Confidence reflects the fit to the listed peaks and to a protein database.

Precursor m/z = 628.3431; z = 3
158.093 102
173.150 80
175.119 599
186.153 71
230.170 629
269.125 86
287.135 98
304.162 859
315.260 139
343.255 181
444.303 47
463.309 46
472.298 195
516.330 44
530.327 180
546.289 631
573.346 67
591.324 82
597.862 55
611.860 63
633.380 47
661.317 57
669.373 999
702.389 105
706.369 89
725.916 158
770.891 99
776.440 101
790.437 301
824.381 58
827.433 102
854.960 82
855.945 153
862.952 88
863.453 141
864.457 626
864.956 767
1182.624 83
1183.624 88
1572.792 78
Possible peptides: {"(tmt)-LETEK(tmt)YDLEER": "99%"}
Formula: C77[13C]8H137N17[15N]2O28; Precursor error: -0.8 ppm; Intensity explained: 69%; Bond coverage: 10 of 10; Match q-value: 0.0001; Neutral mass: 1882.007 Da; Stretches of unproven order: none
Peaks accounted for:
y1	175.119
y2	304.162
y4	546.289
y5	661.317
y6	824.381
y7^2+	591.324
y9^2+	706.369
y10^2+	770.891
b1	343.255
b2	472.298
b3	573.346
b4	702.389
b5^2+	530.327
b6^2+	611.860
b7^2+	669.373
b8^2+	725.916
b9^2+	790.437
b10^2+	854.960
y1-17	158.093
y2-17	287.135
a1	315.260
a2	444.303
intact tag	230.170

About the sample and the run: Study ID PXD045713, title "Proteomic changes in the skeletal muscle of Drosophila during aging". Derived from Drosophila melanogaster. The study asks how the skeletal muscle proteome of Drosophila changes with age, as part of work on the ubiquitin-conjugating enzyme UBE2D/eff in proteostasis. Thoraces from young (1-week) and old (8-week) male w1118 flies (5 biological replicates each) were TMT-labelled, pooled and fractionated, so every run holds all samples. Conditions of this sample: run type: fraction series; strain: w1118; material: thorax (skeletal muscle), male; mixed conditions: age 1 week and 8 weeks; fraction: 6. The peptides come from proteins digested with trypsin. Mass spectrometer: Orbitrap Fusion. Fragmentation method: HCD.